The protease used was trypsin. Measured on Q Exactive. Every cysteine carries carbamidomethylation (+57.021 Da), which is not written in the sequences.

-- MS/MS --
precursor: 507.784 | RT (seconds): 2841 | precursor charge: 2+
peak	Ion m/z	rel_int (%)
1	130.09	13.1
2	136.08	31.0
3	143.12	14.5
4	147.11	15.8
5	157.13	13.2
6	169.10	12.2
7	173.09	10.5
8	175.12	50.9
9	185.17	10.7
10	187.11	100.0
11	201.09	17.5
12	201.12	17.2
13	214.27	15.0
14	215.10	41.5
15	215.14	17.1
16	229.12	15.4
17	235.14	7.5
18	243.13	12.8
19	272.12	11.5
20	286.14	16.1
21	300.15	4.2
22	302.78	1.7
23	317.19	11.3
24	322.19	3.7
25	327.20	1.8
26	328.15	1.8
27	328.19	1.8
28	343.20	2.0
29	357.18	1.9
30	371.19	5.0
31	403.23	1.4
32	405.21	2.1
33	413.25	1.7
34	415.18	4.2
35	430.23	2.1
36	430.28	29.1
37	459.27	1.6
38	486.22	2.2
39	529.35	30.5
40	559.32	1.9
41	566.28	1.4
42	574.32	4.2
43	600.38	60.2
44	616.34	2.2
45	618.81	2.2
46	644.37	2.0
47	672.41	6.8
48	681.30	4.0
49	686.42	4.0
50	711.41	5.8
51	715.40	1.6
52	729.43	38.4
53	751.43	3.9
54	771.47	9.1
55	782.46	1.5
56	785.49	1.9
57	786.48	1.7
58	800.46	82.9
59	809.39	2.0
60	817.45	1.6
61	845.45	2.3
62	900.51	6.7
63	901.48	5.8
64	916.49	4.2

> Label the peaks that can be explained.
175.12 -> y1, 317.19 -> y3, 430.28 -> y4, 529.35 -> y5, 600.38 -> y6, 729.43 -> y7, 800.46 -> y8, 215.10 -> b2, 286.14 -> b3, 415.18 -> b4, 486.22 -> b5, 413.25 -> y4-NH3, 711.41 -> y7-H2O, 782.46 -> y8-H2O, 187.11 -> a2, 173.09 -> int. AE-CO, 201.09 -> int. AE, 272.12 -> int. AEA, 300.15 -> int. VAE, 371.19 -> int. VAEA

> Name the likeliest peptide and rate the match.
N(deam)VAEAVIAAR (probable, 90%)

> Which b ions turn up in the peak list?
b2, b3, b4 and b5.

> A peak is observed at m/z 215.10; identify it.
The ion observed at m/z 215.10 is b2. It represents the first 2 residues (NV), charge 1+.